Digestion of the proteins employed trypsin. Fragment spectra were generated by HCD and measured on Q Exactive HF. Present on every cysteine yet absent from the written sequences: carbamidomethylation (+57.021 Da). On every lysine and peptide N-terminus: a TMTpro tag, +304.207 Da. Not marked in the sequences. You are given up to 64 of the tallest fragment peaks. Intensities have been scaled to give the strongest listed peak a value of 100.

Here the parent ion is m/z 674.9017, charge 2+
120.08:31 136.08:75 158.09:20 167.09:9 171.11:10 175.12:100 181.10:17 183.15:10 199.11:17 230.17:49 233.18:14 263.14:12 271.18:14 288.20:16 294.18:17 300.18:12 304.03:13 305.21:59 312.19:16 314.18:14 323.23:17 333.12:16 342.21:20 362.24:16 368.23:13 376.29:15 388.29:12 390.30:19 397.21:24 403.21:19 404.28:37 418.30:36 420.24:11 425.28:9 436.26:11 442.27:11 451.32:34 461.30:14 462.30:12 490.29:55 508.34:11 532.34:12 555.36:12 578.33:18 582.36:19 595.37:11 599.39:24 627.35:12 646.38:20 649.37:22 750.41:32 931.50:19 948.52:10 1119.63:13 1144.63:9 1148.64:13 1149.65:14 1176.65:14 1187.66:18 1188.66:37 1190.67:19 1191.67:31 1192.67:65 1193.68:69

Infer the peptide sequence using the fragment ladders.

In neutral form, the 2+ precursor at m/z 674.9017 has a mass of 1347.789 Da.

The y ladder begins at 19.018 (water plus a proton) and is read from the C-terminus:
y1 175.12: +156.10 = R
y2 288.20: +113.08 = L/I
y? 599.39: +311.19 = a stretch that the mass alone does not identify
y? 931.50: +332.11 = a stretch that the mass alone does not identify
The gap from the last y ion to the whole peptide (MH+) is 417.30, which corresponds to L/I with the terminal +304.21

Series: b; read from: N-terminus; start: a proton (1.007):
b1 418.30: +417.29 = L/I with the terminal +304.21
b2 578.33: +160.03 = C(+57.02)
b3 649.37: +71.04 = A
b4 750.41: +101.04 = T
b6 948.52: +198.11 = perhaps P + T (order unknown)
Beyond the last b ion, up to the whole peptide (MH+, less water): 382.27 = a stretch that the mass alone does not identify

From b 948.52, y 288.20 and the neutral mass: 113.08 = L/I

Combined: LCAT<gap 198.11>LLR. These steps give only the mass of each gap. L is written for L/I.

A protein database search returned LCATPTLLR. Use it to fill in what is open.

- PT: calculated 198.100, observed 198.11
Total: 1347.787 Da calculated, 1347.789 Da from the precursor.

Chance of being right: 99%
Peaks accounted for:
175.12: y1
288.20: y2
599.39: y5
931.50: y8
418.30: b1
578.33: b2
649.37: b3
750.41: b4
948.52: b6
158.09: y1-NH3
271.18: y2-NH3
582.36: y5-NH3
342.21: y6-NH3²⁺
390.30: a1
294.18: internal PTL-H2O
312.19: internal PTL
333.12: internal CAT
425.28: internal PTLL
305.21: tag ion